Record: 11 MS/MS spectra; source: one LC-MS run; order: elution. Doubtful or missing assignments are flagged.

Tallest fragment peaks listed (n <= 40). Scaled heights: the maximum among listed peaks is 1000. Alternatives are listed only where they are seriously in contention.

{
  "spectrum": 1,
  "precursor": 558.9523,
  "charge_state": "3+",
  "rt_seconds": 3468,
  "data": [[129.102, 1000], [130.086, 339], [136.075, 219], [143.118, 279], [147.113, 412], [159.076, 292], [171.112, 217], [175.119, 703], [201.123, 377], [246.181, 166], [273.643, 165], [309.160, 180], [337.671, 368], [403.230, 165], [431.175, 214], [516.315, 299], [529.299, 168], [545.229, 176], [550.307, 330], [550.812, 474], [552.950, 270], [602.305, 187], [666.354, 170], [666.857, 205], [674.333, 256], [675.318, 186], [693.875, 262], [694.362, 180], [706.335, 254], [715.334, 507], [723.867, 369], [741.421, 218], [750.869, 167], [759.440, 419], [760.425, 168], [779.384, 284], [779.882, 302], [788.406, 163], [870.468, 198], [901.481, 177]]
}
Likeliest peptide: TGELSDGLKQGLDGQR picked at isotope +1
ID confidence: speculative
Interpreted peaks: b2 159.076, y1 175.119, precursor-NH3(3+) 552.950, y13(2+) 693.875, b9 901.481

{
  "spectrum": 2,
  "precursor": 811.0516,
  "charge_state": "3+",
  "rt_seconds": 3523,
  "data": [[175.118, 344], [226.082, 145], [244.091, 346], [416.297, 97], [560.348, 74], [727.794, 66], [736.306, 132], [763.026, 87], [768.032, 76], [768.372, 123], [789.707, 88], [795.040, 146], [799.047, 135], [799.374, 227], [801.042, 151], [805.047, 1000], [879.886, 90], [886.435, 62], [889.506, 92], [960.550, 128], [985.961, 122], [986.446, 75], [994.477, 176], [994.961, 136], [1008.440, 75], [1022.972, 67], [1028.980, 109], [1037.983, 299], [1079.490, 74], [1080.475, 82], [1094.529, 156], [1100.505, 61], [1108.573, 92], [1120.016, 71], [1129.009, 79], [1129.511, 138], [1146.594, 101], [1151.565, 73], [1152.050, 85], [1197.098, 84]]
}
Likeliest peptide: ENISSEQVVFNGEASKEEIKR, carrying a calcium ion in place of two protons (+37.947 Da) at an undetermined site
ID confidence: tentative
Interpreted peaks: y1 175.118, b2-H2O 226.082, b2 244.091, y3 416.297, y20(3+) 768.032, y20(3+)+i 768.372, precursor-H2O(3+) 805.047, y15(2+) 886.435, y7 889.506, y8 960.550, y17-NH3(2+) 985.961, y17(2+) 994.477, b18(2+) 1008.440, y18-H2O(2+) 1028.980, y18(2+) 1037.983, y19(2+) 1094.529, b20-H2O(2+) 1120.016, b20(2+) 1129.009, b20(2+)+i 1129.511, y20(2+) 1151.565

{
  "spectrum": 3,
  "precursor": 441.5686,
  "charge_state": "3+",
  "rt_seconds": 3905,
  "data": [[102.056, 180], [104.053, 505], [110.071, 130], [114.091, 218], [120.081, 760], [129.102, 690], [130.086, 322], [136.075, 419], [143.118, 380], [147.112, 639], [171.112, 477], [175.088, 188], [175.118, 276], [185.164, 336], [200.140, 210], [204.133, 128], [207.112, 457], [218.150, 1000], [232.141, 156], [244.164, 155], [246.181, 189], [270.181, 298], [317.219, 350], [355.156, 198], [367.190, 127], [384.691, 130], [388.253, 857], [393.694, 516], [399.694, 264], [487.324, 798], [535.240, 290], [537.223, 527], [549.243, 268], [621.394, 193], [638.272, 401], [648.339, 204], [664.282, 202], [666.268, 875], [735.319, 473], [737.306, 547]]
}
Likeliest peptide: VIGQDEAVVAVAK plus an aluminium ion in place of three protons (+23.958 Da), site not determined
ID confidence: good
Taxon: Bacillus atrophaeus
Interpreted peaks: Imm-E 102.056, y1-H2O 129.102, y1-NH3 130.086, int. IG-CO 143.118, y1 147.112, int. IG 171.112, a2 185.164, y2-H2O 200.140, y2 218.150, y5(2+) 244.164, b3 270.181, y3 317.219, y4 388.253, y5 487.324, b5 537.223, a6 638.272, b6 666.268, b7 737.306

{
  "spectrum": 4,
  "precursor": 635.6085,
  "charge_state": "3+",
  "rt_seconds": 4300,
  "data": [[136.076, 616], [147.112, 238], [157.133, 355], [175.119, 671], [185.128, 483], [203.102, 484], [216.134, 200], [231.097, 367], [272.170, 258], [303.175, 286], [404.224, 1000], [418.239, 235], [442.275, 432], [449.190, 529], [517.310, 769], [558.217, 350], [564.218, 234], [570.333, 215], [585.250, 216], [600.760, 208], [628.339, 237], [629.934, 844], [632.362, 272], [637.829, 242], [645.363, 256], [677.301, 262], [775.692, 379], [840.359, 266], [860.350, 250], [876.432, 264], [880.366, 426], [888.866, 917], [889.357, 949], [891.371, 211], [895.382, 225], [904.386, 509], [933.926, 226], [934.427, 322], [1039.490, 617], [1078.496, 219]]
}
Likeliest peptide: KGAEAEYAAADIIDC[Carbamidomethyl]GGR with a calcium ion in place of two protons (+37.947 Da) (unlocalised)
ID confidence: tentative
Interpreted peaks: Imm-Y 136.076, y1 175.119, y4 449.190, b11(2+) 558.217, y5 564.218, precursor-NH3(3+) 629.934, y6 677.301, y16(2+) 860.350, y17(2+) 888.866

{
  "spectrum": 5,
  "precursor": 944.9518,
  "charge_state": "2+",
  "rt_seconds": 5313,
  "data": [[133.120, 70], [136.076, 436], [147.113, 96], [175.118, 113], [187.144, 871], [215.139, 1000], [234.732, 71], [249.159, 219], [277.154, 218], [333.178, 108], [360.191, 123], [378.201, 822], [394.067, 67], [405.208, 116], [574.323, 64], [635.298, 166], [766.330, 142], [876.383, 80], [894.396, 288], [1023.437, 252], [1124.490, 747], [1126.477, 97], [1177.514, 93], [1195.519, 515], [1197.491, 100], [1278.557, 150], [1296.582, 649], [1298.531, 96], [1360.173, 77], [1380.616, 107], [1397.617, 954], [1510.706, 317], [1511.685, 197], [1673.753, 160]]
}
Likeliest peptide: TLYITTATEQMTETER picked at isotope +1
ID confidence: firm
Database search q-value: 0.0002 | Taxon: Bacillus atrophaeus
Interpreted peaks: Imm-Y 136.076, y1 175.118, a2 187.144, b2 215.139, int. LY-CO 249.159, int. LY 277.154, b3-H2O 360.191, b3 378.201, y3 405.208, b5-H2O 574.323, y5 635.298, y6 766.330, y7-H2O 876.383, y7 894.396, y8 1023.437, y9 1124.490, y10-H2O 1177.514, y10 1195.519, y11-H2O 1278.557, y11 1296.582, y12 1397.617, y13 1510.706, y14 1673.753

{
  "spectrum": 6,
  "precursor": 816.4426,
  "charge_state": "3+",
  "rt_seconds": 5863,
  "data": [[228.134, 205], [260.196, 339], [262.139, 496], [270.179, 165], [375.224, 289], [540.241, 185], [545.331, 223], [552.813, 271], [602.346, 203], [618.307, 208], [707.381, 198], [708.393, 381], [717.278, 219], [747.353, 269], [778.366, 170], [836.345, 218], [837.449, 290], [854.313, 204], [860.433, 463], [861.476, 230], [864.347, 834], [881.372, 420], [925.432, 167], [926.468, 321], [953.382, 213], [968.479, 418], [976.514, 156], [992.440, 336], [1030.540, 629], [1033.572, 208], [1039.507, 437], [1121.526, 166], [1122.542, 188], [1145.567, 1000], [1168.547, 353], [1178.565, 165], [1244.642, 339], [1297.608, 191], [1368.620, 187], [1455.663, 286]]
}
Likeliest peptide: GVLNLVHGAKDVVN[Deamidated]GILENEDIK
ID confidence: firm
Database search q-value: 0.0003 | Taxon: Bacillus atrophaeus
Interpreted peaks: y2 260.196, b3 270.179, y3 375.224, b11(2+) 552.813, b12(2+) 602.346, y5 618.307, y6 747.353, y7 860.433, y17(2+) 926.468, y9 1030.540, y10 1145.567, y11 1244.642

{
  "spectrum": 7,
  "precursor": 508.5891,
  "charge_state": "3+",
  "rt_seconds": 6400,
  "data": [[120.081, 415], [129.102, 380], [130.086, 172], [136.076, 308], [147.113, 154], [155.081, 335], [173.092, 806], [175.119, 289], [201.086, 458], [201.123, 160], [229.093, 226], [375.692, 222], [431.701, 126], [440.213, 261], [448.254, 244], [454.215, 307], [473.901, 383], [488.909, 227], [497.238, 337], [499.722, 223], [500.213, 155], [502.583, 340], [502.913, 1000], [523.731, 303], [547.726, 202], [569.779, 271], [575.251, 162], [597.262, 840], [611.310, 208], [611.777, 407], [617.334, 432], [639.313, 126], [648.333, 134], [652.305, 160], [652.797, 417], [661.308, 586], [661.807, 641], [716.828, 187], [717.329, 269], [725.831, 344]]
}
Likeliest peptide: none found

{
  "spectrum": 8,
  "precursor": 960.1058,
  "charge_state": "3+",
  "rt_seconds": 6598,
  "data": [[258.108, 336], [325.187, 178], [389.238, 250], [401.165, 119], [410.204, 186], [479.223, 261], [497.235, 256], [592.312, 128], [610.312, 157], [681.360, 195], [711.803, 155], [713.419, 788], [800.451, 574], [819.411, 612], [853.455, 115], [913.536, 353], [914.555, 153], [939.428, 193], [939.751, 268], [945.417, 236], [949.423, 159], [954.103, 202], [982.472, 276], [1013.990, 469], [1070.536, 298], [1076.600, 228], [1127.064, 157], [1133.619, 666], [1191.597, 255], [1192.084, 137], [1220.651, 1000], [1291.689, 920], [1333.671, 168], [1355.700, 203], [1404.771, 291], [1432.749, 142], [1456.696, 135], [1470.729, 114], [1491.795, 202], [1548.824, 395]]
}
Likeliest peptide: ESSYVTGITLFADGGMTKYPSFQAGRG + a calcium ion in place of two protons (+37.947 Da) (site open)
ID confidence: tentative
Interpreted peaks: y8(2+) 410.204, y8 819.411, precursor-H2O(3+) 954.103, y9 982.472, y14 1456.696

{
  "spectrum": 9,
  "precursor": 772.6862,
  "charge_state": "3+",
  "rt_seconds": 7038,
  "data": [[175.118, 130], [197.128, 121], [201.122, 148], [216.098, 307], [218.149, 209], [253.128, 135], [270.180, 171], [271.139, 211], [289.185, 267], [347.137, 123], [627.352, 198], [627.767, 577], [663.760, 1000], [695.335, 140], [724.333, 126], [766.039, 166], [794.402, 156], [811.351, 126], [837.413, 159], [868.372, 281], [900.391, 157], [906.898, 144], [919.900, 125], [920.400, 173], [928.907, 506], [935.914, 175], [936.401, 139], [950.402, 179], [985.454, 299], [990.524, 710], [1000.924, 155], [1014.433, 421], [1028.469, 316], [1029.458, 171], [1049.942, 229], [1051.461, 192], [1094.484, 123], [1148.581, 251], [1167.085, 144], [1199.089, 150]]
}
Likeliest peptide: AGSMIGFFFTNDPVVNYEAAK + a potassium ion in place of a proton (+37.956 Da) (site open)
ID confidence: good
Taxon: Bacillus atrophaeus
Interpreted peaks: y2-NH3 201.122, b3 216.098, y2 218.149, y3 289.185, b4 347.137, y6 695.335, y7 794.402, y15(2+) 900.391, y16-H2O(2+) 919.900, y16-NH3(2+) 920.400, y16(2+) 928.907, y17(2+) 985.454, y9 990.524, y19(2+) 1094.484

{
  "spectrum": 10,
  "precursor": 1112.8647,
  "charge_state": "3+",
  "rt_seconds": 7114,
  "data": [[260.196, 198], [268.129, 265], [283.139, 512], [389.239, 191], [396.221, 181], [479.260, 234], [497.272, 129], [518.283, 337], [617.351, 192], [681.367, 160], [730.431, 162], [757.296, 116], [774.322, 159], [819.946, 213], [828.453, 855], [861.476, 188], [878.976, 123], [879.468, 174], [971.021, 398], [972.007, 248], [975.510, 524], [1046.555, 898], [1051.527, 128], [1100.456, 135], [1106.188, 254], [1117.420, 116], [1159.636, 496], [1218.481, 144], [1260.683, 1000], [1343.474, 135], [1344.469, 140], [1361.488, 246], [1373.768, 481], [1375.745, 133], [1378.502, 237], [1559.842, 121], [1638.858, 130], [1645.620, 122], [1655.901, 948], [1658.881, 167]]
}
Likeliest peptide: VDTQSNENNDTC[Carbamidomethyl]P[Oxidation]STPGQLTLANMLVEELK picked at isotope +2
ID confidence: good
Taxon: Bacillus atrophaeus
Interpreted peaks: y2 260.196, int. PGQ 283.139, y3 389.239, int. PGQL 396.221, y8-H2O(2+) 479.260, int. PGQLT 497.272, y4 518.283, y5 617.351, y6 730.431, b7-NH3 757.296, b7 774.322, y15-NH3(2+) 819.946, y15(2+) 828.453, y7 861.476, y16(2+) 878.976, y8 975.510, y9 1046.555, precursor-H2O(3+) 1106.188, b10 1117.420, y10 1159.636, b11 1218.481, y11 1260.683, b12-NH3 1361.488, y12 1373.768, b12 1378.502, y15-NH3 1638.858, y15 1655.901

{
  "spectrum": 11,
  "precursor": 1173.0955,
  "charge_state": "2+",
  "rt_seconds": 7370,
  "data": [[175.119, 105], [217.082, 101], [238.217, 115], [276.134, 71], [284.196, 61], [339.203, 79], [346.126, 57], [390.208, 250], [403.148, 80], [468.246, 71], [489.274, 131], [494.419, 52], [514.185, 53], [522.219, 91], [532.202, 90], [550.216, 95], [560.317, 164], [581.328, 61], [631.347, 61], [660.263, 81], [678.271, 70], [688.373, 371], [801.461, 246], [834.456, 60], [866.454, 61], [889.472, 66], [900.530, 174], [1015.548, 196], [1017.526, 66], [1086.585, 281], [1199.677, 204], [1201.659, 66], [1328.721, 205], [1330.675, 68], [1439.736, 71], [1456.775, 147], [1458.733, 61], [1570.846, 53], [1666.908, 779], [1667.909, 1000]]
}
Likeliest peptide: SEEGFQPLQELADVLGAAVGASR picked at isotope +1
ID confidence: firm
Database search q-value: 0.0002 | Taxon: Bacillus atrophaeus
Interpreted peaks: y1 175.119, b2 217.082, int. FQ 276.134, int. QPL 339.203, b3 346.126, y4 390.208, b4 403.148, int. PLQE 468.246, y5 489.274, a5 522.219, b5-H2O 532.202, b5 550.216, y6 560.317, int. PLQEL 581.328, y7 631.347, b6-H2O 660.263, b6 678.271, y8 688.373, y9 801.461, y18-NH3(2+) 889.472, y10 900.530, y11 1015.548, y12 1086.585, y13 1199.677, y14 1328.721, y15-NH3 1439.736, y15 1456.775, y17 1666.908, y17+i 1667.909

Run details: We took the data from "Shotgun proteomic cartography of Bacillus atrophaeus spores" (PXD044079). organism=Bacillus atrophaeus ATCC 9372. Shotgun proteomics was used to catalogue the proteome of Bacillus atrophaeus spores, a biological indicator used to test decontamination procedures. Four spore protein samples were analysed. Experimental condition: strain: ATCC 9372; material: spores; extract: SDS-PAGE single band, trypsin digest. Cleaved with trypsin. Recorded on Q Exactive HF.